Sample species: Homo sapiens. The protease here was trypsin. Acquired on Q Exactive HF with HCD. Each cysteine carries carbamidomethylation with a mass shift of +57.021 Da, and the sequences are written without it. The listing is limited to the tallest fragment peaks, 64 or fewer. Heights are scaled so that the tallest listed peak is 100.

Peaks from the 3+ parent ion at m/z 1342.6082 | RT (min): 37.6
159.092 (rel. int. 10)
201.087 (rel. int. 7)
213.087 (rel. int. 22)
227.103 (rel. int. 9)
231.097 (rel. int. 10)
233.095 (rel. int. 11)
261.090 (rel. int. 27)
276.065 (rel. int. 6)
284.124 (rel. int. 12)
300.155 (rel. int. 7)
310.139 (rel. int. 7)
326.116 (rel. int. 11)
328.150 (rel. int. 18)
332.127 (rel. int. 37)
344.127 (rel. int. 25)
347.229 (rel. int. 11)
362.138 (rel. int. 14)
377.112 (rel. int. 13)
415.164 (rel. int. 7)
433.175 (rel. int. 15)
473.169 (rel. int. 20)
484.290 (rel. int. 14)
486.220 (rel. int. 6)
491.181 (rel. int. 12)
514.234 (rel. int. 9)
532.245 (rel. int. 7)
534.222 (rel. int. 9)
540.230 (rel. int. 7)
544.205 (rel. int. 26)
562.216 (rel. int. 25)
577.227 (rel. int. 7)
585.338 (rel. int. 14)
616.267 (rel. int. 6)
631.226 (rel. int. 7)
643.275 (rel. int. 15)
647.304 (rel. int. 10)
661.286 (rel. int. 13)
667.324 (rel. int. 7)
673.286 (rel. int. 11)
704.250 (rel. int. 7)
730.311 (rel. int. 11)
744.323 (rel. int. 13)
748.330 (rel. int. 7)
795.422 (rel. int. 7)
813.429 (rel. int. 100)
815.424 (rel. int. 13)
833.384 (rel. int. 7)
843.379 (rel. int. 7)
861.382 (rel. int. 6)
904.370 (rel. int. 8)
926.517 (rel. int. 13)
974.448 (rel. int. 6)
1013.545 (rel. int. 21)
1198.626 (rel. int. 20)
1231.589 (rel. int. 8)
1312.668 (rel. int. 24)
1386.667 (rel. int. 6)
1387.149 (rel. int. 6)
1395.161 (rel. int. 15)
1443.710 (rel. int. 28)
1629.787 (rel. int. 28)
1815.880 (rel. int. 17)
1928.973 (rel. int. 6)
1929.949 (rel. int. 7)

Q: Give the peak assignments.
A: Imm-W at 159.092 | internal-EA at 201.087 | b2-18 at 213.087 | internal-PE at 227.103 | b2 at 231.097 | internal-TM at 233.095 | internal-ME at 261.090 | internal-CD at 276.065 | internal-PDA at 284.124 | internal-EAV at 300.155 | internal-PET-18 at 310.139 | internal-PET at 328.150 | internal-MEA at 332.127 | b3-18 at 344.127 | y3 at 347.229 | b3 at 362.138 | internal-TCD at 377.112 | internal-TMEA at 433.175 | b4-18 at 473.169 | y4 at 484.290 | b4 at 491.181 | a5 at 534.222 | internal-PETPD at 540.230 | b5-18 at 544.205 | b5 at 562.216 | y5 at 585.338 | b6-18 at 643.275 | internal-PDASYL at 647.304 | b6 at 661.286 | internal-PMTHSL at 667.324 | b7-18 at 730.311 | y7-18 at 795.422 | y7 at 813.429 | y8 at 926.517 | y9 at 1013.545 | y11 at 1198.626 | y21(2+) at 1231.589 | y12 at 1312.668 | y24(2+) at 1395.161 | y13 at 1443.710 | y14 at 1629.787 | y15 at 1815.880

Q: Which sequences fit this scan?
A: ETMEAVSLTCDPETPDASYLWWMNGQSLPMTHSLK, high

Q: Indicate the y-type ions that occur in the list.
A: y3, y4, y5, y7, y8, y9, y11, y12, y13, y14, y15, y21 and y24.